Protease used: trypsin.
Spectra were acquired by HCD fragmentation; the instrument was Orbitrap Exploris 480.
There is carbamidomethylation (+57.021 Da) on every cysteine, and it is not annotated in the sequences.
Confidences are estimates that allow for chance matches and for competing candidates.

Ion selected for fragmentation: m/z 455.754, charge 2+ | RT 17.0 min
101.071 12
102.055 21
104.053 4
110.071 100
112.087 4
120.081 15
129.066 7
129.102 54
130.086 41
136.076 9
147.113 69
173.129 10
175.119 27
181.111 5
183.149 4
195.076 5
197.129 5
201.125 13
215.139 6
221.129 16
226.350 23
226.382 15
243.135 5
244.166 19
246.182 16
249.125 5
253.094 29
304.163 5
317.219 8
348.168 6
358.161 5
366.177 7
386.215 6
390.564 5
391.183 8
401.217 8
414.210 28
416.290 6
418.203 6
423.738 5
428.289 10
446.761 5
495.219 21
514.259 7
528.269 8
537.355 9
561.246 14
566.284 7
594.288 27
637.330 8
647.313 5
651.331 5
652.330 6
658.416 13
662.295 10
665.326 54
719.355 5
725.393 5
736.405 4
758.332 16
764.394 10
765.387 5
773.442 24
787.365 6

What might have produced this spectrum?
* HDLEVAVK (confident, 99%)

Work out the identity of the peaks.
110.071,imm. H
147.113,y1
129.102,y1-18
665.326,b6
130.086,y1-17
253.094,b2
594.288,b5
773.442,y7
102.055,imm. E
495.219,b4
246.182,y2
658.416,y6
764.394,b7
317.219,y3
637.330,a6
366.177,b3
416.290,y4
215.139,int. LE-28
348.168,b3-18
647.313,b6-18
358.161,int. DLE
243.135,int. LE
736.405,a7

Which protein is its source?
Serine/threonine-protein kinase ULK1 (ULK1, O75385), residues 39 to 46.

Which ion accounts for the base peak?
Ion imm. H is the peak at m/z 110.071: the immonium ion of histidine.